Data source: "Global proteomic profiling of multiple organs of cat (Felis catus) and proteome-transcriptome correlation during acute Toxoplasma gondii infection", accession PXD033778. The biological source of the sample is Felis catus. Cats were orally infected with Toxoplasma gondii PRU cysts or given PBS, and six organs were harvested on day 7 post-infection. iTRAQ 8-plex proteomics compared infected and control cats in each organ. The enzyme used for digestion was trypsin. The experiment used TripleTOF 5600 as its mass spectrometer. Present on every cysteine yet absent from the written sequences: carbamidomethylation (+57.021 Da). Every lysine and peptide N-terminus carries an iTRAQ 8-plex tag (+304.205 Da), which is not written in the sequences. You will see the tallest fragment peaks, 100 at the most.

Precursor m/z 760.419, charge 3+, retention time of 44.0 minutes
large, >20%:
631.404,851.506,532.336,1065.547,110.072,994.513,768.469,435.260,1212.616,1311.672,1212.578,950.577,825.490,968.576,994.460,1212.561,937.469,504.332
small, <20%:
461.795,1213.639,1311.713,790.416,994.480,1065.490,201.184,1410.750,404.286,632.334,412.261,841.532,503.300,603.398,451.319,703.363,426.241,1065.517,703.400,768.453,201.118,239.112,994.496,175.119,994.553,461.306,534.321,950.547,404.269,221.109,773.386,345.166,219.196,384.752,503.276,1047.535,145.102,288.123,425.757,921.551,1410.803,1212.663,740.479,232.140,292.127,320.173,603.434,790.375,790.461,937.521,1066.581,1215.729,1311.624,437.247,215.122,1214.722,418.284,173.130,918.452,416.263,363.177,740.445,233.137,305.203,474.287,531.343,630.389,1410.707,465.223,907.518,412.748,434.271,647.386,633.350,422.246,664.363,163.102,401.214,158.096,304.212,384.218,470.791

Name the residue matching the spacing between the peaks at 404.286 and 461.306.
gap=57.020; residue=glycine (G); residue mass=57.021

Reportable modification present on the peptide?
No, none to report.

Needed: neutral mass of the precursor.
2278.235 Da, obtained as 3 × (m/z − 1.00728).

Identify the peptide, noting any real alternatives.
VGAVHTVVFAGFSAESLAGR
ID confidence: 99%
Could also be: nothing close

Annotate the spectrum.
imm. H (110.072), y(1) (175.119), y(2) (232.140), internal GFS (292.127), b(1) (404.286), y(4) (416.263), b(6)^2 (435.260), b(2) (461.306), y(5) (503.300), b(3) (532.336), b(8)^2 (534.321), b(4) (631.404), y(6) (632.334), y(7) (703.363), b(5) (768.469), y(8)-17 (773.386), y(8) (790.416), b(6)-18 (851.506), y(9) (937.469), b(7)-18 (950.577), b(7) (968.576), y(10) (994.496), y(11)-18 (1047.535), y(11) (1065.547), y(12) (1212.616), b(9) (1214.722), b(9)+i (1215.729), y(13) (1311.672), y(14) (1410.750)